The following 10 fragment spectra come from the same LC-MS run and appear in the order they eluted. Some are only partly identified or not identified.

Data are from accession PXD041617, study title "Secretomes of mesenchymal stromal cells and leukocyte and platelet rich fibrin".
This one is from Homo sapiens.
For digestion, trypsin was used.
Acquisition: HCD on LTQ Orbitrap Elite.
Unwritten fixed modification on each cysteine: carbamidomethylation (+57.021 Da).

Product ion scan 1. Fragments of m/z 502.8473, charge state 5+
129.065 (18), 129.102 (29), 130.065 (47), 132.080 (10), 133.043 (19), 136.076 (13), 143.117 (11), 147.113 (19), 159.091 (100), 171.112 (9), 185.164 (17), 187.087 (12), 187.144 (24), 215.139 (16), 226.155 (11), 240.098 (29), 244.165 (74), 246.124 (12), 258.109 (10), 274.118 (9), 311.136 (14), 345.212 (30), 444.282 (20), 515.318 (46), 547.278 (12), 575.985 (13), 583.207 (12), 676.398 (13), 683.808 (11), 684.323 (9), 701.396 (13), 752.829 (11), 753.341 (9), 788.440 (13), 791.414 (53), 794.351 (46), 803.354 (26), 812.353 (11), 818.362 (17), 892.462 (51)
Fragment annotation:
129.102: y1-H2O
133.043: immonium C(cam)
143.117: internal AV-CO
147.113: y1
159.091: immonium W
171.112: internal AV
226.155: y2-H2O
240.098: b2-H2O
244.165: y2
246.124: internal SW-CO
258.109: b2
274.118: internal SW
311.136: b3-H2O
345.212: y3
444.282: y4
515.318: y5
701.396: y6
752.829: b13-H2O++
788.440: y7
803.354: b14-H2O++
812.353: b14++
818.362: b7-H2O
Peptide: EQAPHCICANGRQTVSWAVTPK
Probability correct: 0.90
PTMs: only the fixed ones
Theoretical neutral mass: 2509.1954 Da
Mass error: +1.9 ppm
Protein match: Alpha-2-macroglobulin (A2M, P01023)

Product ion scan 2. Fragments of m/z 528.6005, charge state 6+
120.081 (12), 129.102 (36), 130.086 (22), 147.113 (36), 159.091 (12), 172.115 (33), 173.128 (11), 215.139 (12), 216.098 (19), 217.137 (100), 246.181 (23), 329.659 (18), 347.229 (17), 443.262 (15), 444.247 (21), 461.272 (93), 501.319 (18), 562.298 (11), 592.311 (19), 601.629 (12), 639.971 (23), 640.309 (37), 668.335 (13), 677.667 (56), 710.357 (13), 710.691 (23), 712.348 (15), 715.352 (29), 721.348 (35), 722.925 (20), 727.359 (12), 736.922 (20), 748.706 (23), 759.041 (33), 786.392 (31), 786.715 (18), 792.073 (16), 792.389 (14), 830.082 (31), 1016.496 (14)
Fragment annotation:
129.102: y1-H2O
130.086: y1-NH3
147.113: y1
215.139: internal LT
216.098: internal NT
217.137: a2
246.181: y2
347.229: y3
443.262: y4-H2O
444.247: y4-NH3
461.272: y4
592.311: y5
677.667: b16+++
721.348: b17+++
759.041: b18+++
792.073: b19+++
792.389: prec++++
830.082: b20+++
Peptide: MIDERQQELTHQEHRVMLVNSMNTVK
Probability correct: 0.90
PTMs: none
Theoretical neutral mass: 3165.5482 Da
Mass error: +3.5 ppm
Protein match: Vinculin (VCL, P18206)

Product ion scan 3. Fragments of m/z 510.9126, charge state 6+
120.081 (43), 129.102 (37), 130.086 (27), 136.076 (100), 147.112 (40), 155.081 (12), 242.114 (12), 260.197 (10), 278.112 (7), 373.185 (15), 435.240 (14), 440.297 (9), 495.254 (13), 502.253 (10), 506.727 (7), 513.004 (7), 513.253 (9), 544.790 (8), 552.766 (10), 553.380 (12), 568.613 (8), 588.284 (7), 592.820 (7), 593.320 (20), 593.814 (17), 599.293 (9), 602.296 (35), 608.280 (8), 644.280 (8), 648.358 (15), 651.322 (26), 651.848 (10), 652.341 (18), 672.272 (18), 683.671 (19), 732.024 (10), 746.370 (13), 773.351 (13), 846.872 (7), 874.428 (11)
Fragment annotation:
120.081: immonium F
129.102: y1-H2O
130.086: y1-NH3
136.076: immonium Y
147.112: y1
155.081: internal PG
242.114: internal PGS
260.197: y2
278.112: b2
495.254: y8++
506.727: b9++
552.766: y9++
568.613: y15+++
602.296: y16+++
644.280: a5
651.322: y17+++
672.272: b5
683.671: y18+++
Peptide: YNEQHVPGSPFTARVTGDDSMRMSHLK
Probability correct: 0.90
PTMs: none
Theoretical neutral mass: 3059.4342 Da
Mass error: -0.7 ppm
Protein match: Filamin-A (FLNA, P21333)

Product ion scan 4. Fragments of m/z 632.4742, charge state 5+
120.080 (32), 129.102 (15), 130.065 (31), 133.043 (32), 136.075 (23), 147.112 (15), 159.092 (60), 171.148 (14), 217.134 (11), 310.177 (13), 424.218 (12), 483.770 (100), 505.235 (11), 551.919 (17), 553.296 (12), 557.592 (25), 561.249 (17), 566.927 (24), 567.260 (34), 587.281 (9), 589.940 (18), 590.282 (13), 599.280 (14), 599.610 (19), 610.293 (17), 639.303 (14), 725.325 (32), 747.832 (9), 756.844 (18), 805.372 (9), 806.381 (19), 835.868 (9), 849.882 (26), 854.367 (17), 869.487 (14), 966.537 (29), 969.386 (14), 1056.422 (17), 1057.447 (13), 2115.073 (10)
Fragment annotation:
120.080: immonium F
129.102: y1-H2O
133.043: immonium C(cam)
136.075: immonium Y
147.112: y1
159.092: immonium W
171.148: a2
310.177: y2
424.218: y3
566.927: b14+++
567.260: b14+++ iso1
599.280: b15+++
599.610: b15+++ iso1
610.293: y4
725.325: y5
747.832: b13-H2O++
756.844: b13++
849.882: b14++
854.367: y6
969.386: y7
1056.422: y8
Peptide: VVERHQSACKDSDWPFCSDEDWNYK
Probability correct: 0.90
PTMs: only the fixed ones
Theoretical neutral mass: 3157.3294 Da
Mass error: +1.6 ppm
Protein match: Fibrinogen alpha chain (FGA, P02671)

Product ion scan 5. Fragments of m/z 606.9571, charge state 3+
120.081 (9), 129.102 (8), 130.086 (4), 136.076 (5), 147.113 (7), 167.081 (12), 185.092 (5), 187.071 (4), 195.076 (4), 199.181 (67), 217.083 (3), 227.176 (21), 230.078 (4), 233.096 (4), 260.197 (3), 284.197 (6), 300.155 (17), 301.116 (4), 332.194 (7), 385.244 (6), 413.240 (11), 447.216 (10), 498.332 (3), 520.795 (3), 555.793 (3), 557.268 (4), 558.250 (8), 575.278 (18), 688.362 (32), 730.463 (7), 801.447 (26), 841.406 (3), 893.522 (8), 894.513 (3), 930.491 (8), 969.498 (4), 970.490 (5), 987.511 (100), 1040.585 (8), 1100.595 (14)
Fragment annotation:
120.081: immonium F
129.102: y1-H2O
130.086: y1-NH3
136.076: immonium Y
147.113: y1
233.096: a2
260.197: y2
498.332: y4-NH3
520.795: y8++
730.463: y6
893.522: y7
1040.585: y8
Peptide: EMNDAAM[Oxidation]FYTNRVLK
Probability correct: 0.70
Other possibilities: EM[Oxidation]NDAAMFYTNRVLK (0.20)
Protein match: Adenylyl cyclase-associated protein 1 (CAP1, Q01518)

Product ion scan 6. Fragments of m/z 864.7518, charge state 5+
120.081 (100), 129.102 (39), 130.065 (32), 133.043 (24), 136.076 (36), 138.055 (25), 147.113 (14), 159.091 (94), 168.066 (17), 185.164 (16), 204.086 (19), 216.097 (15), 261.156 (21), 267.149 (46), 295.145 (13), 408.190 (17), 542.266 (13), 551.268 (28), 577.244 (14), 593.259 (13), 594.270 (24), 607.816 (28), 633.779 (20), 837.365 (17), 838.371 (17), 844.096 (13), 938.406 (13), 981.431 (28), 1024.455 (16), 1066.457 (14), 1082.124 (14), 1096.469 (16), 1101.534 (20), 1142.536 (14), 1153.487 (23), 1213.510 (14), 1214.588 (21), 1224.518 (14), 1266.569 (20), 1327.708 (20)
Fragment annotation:
120.081: immonium F
129.102: y1-H2O
133.043: immonium C(cam)
147.113: y1
159.091: immonium W
261.156: y2
267.149: a2
295.145: b2
408.190: y3
577.244: y4-NH3
594.270: y4
837.365: y6
838.371: y6 iso1
981.431: y8
1066.457: b9
1096.469: y9
1213.510: b10
1224.518: y10
Peptide: FFTSHNGM[Oxidation]QFSTWDNDNDKFEGNCAEQDGSGWWM[Oxidation]NK
Probability correct: 0.90
PTMs: oxidation on M8 and oxidation on M34
Theoretical neutral mass: 4318.7116 Da
Mass error: +2.5 ppm
Protein match: Fibrinogen gamma chain (FGG, P02679)

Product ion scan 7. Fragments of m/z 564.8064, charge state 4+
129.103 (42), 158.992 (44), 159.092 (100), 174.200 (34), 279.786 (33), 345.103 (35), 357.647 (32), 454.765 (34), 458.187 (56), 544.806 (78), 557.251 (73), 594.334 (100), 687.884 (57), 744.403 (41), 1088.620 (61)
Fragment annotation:
129.103: y1-H2O
159.092: immonium W
345.103: internal NDD
458.187: internal NDDI
544.806: y9++
557.251: b5
594.334: y10++
744.403: y12++
1088.620: y9
Peptide: VNDDIIVNWVNETLREAKK
Probability correct: 0.60
Other possibilities: something unlisted (0.40)

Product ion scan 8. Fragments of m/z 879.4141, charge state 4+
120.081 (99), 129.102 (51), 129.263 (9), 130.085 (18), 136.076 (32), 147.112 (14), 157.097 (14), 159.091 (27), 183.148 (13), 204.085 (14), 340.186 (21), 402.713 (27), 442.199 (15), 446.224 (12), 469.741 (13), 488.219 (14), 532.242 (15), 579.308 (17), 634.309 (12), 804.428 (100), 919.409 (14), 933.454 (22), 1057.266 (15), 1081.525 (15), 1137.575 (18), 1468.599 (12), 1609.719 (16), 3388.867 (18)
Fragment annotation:
120.081: immonium F
129.102: a2
130.085: y1-NH3
147.112: y1
157.097: b2
340.186: internal PLE
402.713: y8++
579.308: y5
804.428: y8
919.409: b17++
933.454: y9
1609.719: b14
Peptide: GVFSGLRNMNCIEMGGNPLENSGFEPGAFDGLK
Probability correct: 0.90
PTMs: only the fixed ones
Theoretical neutral mass: 3513.6115 Da
Mass error: +4.5 ppm
Protein match: Biglycan (BGN, P21810)

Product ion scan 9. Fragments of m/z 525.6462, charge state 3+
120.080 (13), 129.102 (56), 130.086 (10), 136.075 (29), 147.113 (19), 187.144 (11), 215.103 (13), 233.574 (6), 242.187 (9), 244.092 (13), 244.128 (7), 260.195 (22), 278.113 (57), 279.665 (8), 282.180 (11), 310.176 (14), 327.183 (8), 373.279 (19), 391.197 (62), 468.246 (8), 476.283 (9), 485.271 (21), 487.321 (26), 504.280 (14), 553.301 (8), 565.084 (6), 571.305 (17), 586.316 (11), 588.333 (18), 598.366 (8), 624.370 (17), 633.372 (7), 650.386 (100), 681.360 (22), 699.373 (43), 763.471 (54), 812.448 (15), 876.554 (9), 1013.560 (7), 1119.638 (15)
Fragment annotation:
129.102: y1-H2O
130.086: y1-NH3
136.075: immonium Y
147.113: y1
187.144: y3++
215.103: b2
242.187: y2-H2O
244.092: internal DQ
244.128: internal KD
260.195: y2
278.113: internal YN
310.176: b3-H2O
373.279: y3
391.197: internal IYN
485.271: internal LKDQ
487.321: y4
504.280: internal LIYN
553.301: b5-H2O
571.305: b5
624.370: y10++
650.386: y5
681.360: b6-H2O
699.373: b6
763.471: y6
812.448: b7
876.554: y7
1119.638: y9
Peptide: [Acetyl]-ATLKDQLIYNLLK
Probability correct: 0.99
PTMs: acetylation on the N-terminus
Theoretical neutral mass: 1573.9079 Da
Mass error: +5.6 ppm
Protein match: L-lactate dehydrogenase A chain (LDHA, P00338)

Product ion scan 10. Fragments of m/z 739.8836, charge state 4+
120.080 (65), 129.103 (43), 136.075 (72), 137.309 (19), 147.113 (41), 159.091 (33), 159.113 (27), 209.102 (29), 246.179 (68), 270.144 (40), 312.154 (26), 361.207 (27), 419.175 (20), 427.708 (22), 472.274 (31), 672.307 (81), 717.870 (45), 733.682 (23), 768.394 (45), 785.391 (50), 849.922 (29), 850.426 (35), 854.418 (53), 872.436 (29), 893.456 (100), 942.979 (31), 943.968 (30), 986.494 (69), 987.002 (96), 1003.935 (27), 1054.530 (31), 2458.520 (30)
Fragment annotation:
120.080: immonium F
129.103: y1-H2O
136.075: immonium Y
147.113: y1
209.102: b2
246.179: y2
361.207: y3
427.708: b8-H2O++
672.307: b6
717.870: y14++
768.394: y15++
785.391: b7
849.922: y16++
850.426: y16++ iso1
854.418: b8-H2O
872.436: b8
893.456: y17++
942.979: y18++
986.494: y19++
987.002: y19++ iso1
1054.530: b10-H2O
Peptide: AHTSFQISLSVSYTGSRSASNMAIVDVK
Probability correct: 0.90
PTMs: none
Theoretical neutral mass: 2955.4760 Da
Mass error: +9.9 ppm
Protein match: Alpha-2-macroglobulin (A2M, P01023)